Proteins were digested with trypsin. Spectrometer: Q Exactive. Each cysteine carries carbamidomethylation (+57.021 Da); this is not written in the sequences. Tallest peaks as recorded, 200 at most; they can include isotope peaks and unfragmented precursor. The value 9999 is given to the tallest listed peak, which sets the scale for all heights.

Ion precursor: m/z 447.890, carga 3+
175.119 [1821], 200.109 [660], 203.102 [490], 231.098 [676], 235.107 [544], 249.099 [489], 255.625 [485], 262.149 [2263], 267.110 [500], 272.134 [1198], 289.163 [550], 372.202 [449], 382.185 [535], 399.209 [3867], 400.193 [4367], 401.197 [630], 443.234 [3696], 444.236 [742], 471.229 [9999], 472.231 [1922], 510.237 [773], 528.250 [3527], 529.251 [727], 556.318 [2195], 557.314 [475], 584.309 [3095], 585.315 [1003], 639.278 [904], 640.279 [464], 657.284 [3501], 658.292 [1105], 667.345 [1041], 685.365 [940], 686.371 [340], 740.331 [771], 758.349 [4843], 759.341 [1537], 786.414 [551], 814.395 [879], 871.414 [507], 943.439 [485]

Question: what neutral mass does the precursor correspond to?
Subtract 1.00728 from the m/z and multiply the result by 3: 1340.648 Da.

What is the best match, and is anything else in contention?
RDQALTEEHSR
Reliability: 99%
Other candidates: none

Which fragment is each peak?
b4	471.23
y6	758.35
b3	400.19
y3	399.21
a4	443.23
y4	528.25
y5	657.28
b5	584.31
y2	262.15
a5	556.32
b4 isotope	472.23
y1	175.12
b2	272.13
y5 isotope	658.29
b6-H2O	667.35
b5 isotope	585.32
b6	685.37
y5-H2O	639.28
b7	814.40
y4-H2O	510.24
y6-H2O	740.33
a4 isotope	444.24
y4 isotope	529.25
TE internal	231.10
y3 2+	200.11
b3 isotope	401.20
b3-H2O	382.19
y7	871.41
EH internal	267.11
TE-CO internal	203.10
EH-H2O internal	249.10
y4-H2O 2+	255.63
b8	943.44
y5-H2O isotope	640.28
a3	372.20
b6 isotope	686.37

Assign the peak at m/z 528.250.
The annotation at m/z 528.250 is y4, which stands for the last 4 residues (EHSR), charge 1+.

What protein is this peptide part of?
Alpha-actinin-1 (Actn1, Q9Z1P2), residues 614 to 624.